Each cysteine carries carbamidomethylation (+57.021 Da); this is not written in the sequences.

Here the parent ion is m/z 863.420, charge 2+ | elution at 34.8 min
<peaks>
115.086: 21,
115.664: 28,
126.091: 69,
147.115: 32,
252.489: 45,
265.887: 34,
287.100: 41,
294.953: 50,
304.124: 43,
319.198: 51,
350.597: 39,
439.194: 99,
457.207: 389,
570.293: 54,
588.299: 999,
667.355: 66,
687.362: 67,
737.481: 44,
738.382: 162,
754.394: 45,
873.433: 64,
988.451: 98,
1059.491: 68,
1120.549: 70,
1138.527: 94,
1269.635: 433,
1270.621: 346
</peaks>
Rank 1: [Acetyl]-GGGDKPLADGEVPGDATK
How sure: probable, 90%
Modified residues: acetylation on the N-terminus
Molecular formula: C72H116N20O29
Calculated mass: 1724.8217 Da
Intensity explained: 75%
Backbone bonds with an ion: 8 of 17
Protein: Cyclic nucleotide-gated channel alpha-3 (CNGA3, Q16281)
Location: 671-688
Species: Homo sapiens
Neutral mass: 1724.825 Da
Interpreted peaks: 147.115 -> y1, 319.198 -> y3, 439.194 -> b5-H2O, 457.207 -> b5, 570.293 -> y6-H2O, 588.299 -> y6, 687.362 -> y7, 738.382 -> b8, 873.433 -> y9, 988.451 -> y10, 1059.491 -> y11, 1120.549 -> b12-H2O, 1138.527 -> b12, 1269.635 -> y13

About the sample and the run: Origin (species): Homo sapiens. The proteins underwent trypsin digestion. Fragmented by HCD.